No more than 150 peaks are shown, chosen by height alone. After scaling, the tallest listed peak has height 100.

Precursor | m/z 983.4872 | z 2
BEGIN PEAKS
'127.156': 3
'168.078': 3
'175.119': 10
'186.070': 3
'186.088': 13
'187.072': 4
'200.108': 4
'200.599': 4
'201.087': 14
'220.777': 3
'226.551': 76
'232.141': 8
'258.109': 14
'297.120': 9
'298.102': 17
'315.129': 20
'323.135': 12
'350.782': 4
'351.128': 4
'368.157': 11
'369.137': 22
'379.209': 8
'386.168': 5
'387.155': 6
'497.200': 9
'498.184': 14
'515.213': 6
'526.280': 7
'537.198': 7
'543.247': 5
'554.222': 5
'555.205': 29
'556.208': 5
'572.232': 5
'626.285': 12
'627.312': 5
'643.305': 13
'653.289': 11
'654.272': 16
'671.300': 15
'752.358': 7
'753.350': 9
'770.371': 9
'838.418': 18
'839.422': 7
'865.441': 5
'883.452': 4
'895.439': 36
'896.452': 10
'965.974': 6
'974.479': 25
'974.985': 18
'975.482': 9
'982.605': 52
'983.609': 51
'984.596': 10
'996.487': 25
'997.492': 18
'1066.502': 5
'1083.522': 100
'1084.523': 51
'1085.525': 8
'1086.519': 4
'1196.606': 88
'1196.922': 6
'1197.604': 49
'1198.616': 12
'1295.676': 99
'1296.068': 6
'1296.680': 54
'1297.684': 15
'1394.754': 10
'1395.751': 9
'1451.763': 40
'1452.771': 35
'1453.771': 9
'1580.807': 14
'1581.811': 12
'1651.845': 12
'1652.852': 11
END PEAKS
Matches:
1. QGEAEGVVISTGPNTFFGR, 0.99
Precursor error: +0.3 ppm
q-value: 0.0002
Residues the ladder does not order: Q1-G2, P13-T15
Identified fragments:
y1	175.12
y2	232.14
y3	379.21
y4	526.28
y7	838.42
y8	895.44
y9	996.49
y10	1083.52
y11	1196.61
y12	1295.68
y13	1394.75
y14	1451.76
y15	1580.81
y16	1651.85
b2	186.09
b3	315.13
b4	386.17
b5	515.21
b6	572.23
b7	671.30
b8	770.37
b9	883.45
y10-NH3	1066.50
b2-H2O	168.08
b3-H2O	297.12
b3-NH3	298.10
b4-H2O	368.16
b4-NH3	369.14
b5-H2O	497.20
b5-NH3	498.18
b6-H2O	554.22
b6-NH3	555.21
b7-H2O	653.29
b7-NH3	654.27
b8-H2O	752.36
b8-NH3	753.35
b9-H2O	865.44
a7	643.31
prec-H2O^2	974.48
internal-GE	187.07
internal-EA	201.09
internal-GEA	258.11
internal-GEAE	387.16
b6-NH3 iso1	556.21
y7 iso1	839.42
prec-H2O^2 iso1	974.99
prec-H2O^2 iso2	975.48
y9 iso1	997.49
y10 iso1	1084.52
y10 iso2	1085.53
y10 iso3	1086.52
y11 iso1	1197.60
y11 iso2	1198.62
y12 iso1	1296.68
y12 iso2	1297.68
y13 iso1	1395.75
y14 iso1	1452.77
y14 iso2	1453.77
y15 iso1	1581.81
y16 iso1	1652.85

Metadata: Organism: Fomitopsis pinicola. Digestion of the proteins employed trypsin. Spectrometer: Orbitrap Exploris 480.